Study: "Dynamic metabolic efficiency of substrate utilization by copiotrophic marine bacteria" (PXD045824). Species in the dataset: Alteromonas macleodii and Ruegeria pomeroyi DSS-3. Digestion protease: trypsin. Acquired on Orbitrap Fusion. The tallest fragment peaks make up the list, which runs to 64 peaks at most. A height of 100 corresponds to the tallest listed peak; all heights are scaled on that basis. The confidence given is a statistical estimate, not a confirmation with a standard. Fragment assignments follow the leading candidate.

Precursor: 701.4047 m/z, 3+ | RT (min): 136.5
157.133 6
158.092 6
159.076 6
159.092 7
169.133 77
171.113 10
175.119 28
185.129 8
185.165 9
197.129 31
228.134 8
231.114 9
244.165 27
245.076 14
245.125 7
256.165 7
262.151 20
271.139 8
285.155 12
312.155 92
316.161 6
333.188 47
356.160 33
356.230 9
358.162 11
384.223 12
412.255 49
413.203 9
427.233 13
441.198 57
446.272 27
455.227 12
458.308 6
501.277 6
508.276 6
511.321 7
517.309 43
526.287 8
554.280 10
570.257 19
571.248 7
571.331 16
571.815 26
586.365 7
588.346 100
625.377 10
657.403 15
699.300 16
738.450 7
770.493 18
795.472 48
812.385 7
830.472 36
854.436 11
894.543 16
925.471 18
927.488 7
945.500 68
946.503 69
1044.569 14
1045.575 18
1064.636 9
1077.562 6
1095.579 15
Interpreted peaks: 244.165 = y2, 412.255 = y4, 511.321 = y5, 256.165 = y5^2, 738.450 = y7, 795.472 = y8, 894.543 = y9, 1064.636 = y11, 171.113 = b2, 228.134 = b3, 285.155 = b4, 384.223 = b5, 854.436 = b11, 925.471 = b12, 1095.579 = b14, 1077.562 = b14-18, 356.230 = a5, 271.139 = int(GGGV)
Best match: IGGGVAGDVGAALGLVGINVPAPK
How sure: confident, 99%
Monoisotopic mass: 2101.1895 Da
Precursor error: +1.3 ppm
Bond coverage: 14 of 23
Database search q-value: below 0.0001
Protein's organism: Ruegeria pomeroyi
Order not fixed by the main ion series: I1-G2, A6-A11, I18-N19, P21-A22, P23-K24